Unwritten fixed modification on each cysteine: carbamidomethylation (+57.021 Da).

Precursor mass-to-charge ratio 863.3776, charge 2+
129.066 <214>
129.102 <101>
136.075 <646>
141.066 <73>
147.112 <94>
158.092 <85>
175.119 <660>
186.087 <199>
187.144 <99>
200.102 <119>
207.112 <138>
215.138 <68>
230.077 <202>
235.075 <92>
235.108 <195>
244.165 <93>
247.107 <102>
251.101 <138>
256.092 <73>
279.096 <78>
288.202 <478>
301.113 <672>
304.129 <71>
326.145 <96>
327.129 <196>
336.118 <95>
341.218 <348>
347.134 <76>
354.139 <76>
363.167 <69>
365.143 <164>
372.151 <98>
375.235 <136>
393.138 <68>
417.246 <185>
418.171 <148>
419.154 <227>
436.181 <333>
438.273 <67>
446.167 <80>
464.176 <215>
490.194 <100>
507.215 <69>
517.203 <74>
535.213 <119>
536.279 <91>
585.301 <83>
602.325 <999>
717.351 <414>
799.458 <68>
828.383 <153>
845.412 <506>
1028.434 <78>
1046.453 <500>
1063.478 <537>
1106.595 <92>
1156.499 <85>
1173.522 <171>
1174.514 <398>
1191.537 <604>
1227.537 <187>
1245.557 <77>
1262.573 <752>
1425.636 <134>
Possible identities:
* AGGDYAQW(diox)QDGQEIR: 90%
Elemental formula: C72H104N22O28 | Monoisotopic mass: 1724.7390 Da | Mass error: +0.9 ppm | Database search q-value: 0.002 | Measured neutral mass: 1724.741 Da
Fragment matches:
| m/z | ion |
|---|---|
| 129.066 | b2 |
| 136.075 | immonium Y |
| 158.092 | a3 |
| 175.119 | y1 |
| 186.087 | b3 |
| 200.102 | AQ internal |
| 207.112 | YA-CO internal |
| 230.077 | GGD internal |
| 235.108 | YA internal |
| 251.101 | DY-CO internal |
| 279.096 | DY internal |
| 288.202 | y2 |
| 301.113 | b4 |
| 336.118 | GDY internal |
| 347.134 | QW(diox) internal |
| 363.167 | YAQ internal |
| 393.138 | GGDY internal |
| 417.246 | y3 |
| 418.171 | AQW(diox) internal |
| 436.181 | a5 |
| 446.167 | b5-H2O |
| 464.176 | b5 |
| 517.203 | b6-H2O |
| 535.213 | b6 |
| 585.301 | y5-NH3 |
| 602.325 | y5 |
| 717.351 | y6 |
| 828.383 | y7-NH3 |
| 845.412 | y7 |
| 1046.453 | y8-NH3 |
| 1063.478 | y8 |
| 1173.522 | y9-H2O |
| 1174.514 | y9-NH3 |
| 1191.537 | y9 |
| 1245.557 | y10-NH3 |
| 1262.573 | y10 |
| 1425.636 | y11 |

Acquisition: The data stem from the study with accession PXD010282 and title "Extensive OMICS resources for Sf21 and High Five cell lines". The study covers Spodoptera frugiperda and Trichoplusia ni. Experimental condition: strain: Sf21; material: cells; extract: tryptic peptides, high pH reversed-phase prefractionated; method: MaxQuant Andromeda peak list, HCD FTMS. Proteolytic enzyme: trypsin. The software merged each recognised isotope cluster into one peak at charge 1.